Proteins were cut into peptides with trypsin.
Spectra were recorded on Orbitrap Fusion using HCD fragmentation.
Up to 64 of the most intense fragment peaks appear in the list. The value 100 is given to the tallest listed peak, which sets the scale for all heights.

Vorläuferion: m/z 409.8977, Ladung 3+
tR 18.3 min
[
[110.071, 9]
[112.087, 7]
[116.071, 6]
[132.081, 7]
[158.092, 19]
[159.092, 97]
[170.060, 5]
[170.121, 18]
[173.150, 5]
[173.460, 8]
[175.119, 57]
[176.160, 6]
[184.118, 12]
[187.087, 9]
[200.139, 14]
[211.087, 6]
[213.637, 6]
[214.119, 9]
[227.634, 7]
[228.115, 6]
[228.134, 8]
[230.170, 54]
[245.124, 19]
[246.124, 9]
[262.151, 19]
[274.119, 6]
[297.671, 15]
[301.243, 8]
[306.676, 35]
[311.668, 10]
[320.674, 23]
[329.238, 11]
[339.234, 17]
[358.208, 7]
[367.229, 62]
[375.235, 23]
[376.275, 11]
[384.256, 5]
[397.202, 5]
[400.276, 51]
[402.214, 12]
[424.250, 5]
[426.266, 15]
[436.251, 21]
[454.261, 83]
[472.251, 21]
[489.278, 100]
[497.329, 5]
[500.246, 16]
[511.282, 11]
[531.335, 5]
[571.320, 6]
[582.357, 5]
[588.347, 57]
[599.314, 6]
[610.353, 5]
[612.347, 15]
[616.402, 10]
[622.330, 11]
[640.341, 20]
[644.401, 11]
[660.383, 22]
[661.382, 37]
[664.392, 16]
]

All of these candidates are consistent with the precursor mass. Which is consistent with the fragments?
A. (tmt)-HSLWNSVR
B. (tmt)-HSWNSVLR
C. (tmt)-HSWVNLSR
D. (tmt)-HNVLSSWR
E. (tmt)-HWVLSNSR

Answer: C

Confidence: near certain, 99%
Identified fragments: 489.28 [y(4)], 159.09 [immonium W], 454.26 [b(2)], 367.23 [b(1)], 175.12 [y(1)], 588.35 [y(5)], 230.17 [whole tag], 375.24 [y(3)], 320.67 [b(3)++], 472.25 [y(4)-NH3], 436.25 [b(2)-H2O], 640.34 [b(3)], 158.09 [y(1)-NH3], 262.15 [y(2)], 245.12 [y(2)-NH3], 339.23 [a(1)], 426.27 [a(2)], 612.35 [a(3)], 200.14 [NL-CO internal], 184.12 [b(1)++], 622.33 [b(3)-H2O], 311.67 [b(3)-H2O++], 246.12 [SW-CO internal], 214.12 [VN internal], 110.07 [immonium H], 228.13 [NL internal], 112.09 [immonium R-NH3], 358.21 [y(3)-NH3], 227.63 [b(2)++], 274.12 [SW internal], 571.32 [y(5)-NH3]